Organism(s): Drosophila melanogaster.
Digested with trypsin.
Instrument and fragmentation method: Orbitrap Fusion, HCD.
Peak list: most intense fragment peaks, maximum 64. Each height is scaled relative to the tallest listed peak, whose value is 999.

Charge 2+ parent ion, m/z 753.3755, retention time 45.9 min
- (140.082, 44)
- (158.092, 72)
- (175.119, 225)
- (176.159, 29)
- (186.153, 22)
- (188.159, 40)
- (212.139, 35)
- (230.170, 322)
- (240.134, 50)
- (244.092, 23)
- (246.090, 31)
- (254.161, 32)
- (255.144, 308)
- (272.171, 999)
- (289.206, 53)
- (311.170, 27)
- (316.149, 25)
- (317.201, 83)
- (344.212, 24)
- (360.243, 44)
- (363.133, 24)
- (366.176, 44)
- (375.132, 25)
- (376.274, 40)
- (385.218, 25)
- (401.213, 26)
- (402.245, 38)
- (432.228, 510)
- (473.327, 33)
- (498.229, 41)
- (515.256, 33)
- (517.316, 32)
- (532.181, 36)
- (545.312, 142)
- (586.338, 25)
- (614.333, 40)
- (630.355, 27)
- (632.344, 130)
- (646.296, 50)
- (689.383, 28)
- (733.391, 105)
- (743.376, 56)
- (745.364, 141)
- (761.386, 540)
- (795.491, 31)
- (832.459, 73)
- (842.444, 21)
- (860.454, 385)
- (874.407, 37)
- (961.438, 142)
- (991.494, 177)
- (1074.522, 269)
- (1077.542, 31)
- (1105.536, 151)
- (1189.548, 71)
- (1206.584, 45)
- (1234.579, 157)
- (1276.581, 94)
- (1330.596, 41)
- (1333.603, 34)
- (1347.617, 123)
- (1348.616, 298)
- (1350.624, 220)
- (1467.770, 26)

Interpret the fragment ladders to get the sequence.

The precursor sits at m/z 753.3755 with charge 2+, so the neutral mass is 1504.736 Da.

y fragments, read from the C-terminus, starting with one water and one proton (19.018):
y1 175.119: +156.101 = R
y2 272.171: +97.052 = P
y3 401.213: +129.042 = E
y4 515.256: +114.043 = N
y5 646.296: +131.040 = M
y6 745.364: +99.068 = V
y7 874.407: +129.043 = E
y8 961.438: +87.031 = S
y9 1074.522: +113.084 = L/I
y10 1189.548: +115.026 = D
From the end of the y ladder to the whole peptide (MH+): 316.20 = S with the terminal +229.16

b ions, from the N-terminus, starting at a proton (1.007):
b1 317.201: +316.194 = S with the terminal +229.16
b2 432.228: +115.027 = D
b3 545.312: +113.084 = L/I
b4 632.344: +87.032 = S
b5 761.386: +129.042 = E
b6 860.454: +99.068 = V
b7 991.494: +131.040 = M
b8 1105.536: +114.042 = N
b9 1234.579: +129.043 = E
From the final b ion to the full peptide (MH+, water subtracted): 253.15 = a gap, perhaps P + R

The peptide matched here is (tmt)-SDISEVMNEPR; its mass is calculated as 1504.739 Da. The masses do not tell L from I, so that choice is not read from the ladders.

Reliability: 0.99
Annotation:
* 158.092 = y1-NH3
* 175.119 = y1
* 230.170 = whole tag
* 244.092 = int. NE
* 246.090 = int. MN
* 254.161 = y2-H2O
* 255.144 = y2-NH3
* 272.171 = y2
* 289.206 = a1
* 316.149 = int. DIS
* 317.201 = b1
* 375.132 = int. MNE
* 401.213 = y3
* 432.228 = b2
* 498.229 = y4-NH3
* 515.256 = y4
* 517.316 = a3
* 545.312 = b3
* 614.333 = b4-H2O
* 632.344 = b4
* 646.296 = y5
* 733.391 = a5
* 743.376 = b5-H2O
* 745.364 = y6
* 761.386 = b5
* 832.459 = a6
* 842.444 = b6-H2O
* 860.454 = b6
* 874.407 = y7
* 961.438 = y8
* 991.494 = b7
* 1074.522 = y9
* 1077.542 = a8
* 1105.536 = b8
* 1189.548 = y10
* 1206.584 = a9
* 1234.579 = b9